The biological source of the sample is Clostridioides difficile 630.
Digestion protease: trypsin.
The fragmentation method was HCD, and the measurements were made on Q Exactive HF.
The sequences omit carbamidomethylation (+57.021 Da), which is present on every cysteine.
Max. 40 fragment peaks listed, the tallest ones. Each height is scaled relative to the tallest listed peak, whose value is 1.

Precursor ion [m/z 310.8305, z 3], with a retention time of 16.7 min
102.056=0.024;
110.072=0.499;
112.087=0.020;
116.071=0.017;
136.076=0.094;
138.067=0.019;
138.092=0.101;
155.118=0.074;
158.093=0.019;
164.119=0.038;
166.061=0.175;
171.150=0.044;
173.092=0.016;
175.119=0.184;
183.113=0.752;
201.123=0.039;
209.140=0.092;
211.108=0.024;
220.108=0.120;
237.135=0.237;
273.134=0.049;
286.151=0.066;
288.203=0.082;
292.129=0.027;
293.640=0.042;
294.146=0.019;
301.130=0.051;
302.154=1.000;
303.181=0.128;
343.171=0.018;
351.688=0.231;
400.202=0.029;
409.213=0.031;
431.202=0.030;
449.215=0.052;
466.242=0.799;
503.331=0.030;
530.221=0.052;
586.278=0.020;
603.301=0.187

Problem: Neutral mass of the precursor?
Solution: First m/z − 1.00728, then × 3: 929.470 Da.

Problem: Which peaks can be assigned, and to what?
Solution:
102.056 a1+
110.072 immonium H
112.087 immonium R-NH3
136.076 immonium Y
158.093 y1-NH3+
175.119 y1+
201.123 a2+
209.140 VH-CO internal
211.108 b2-H2O+
237.135 VH internal
273.134 HY-CO internal
286.151 y2-NH3+
292.129 YQ internal
293.640 y4-NH3++
301.130 HY internal
302.154 y4++
303.181 y2+
343.171 y5-NH3++
351.688 y5++
400.202 VHY internal
449.215 y3-NH3+
466.242 y3+
586.278 y4-NH3+
603.301 y4+

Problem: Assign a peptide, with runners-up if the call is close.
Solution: EVVHYQR
Chance of being right: 0.99

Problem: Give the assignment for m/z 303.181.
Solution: The peak at m/z 303.181 belongs to y2+, i.e. the last 2 residues (QR), charge 1+.

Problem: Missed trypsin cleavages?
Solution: No site was missed.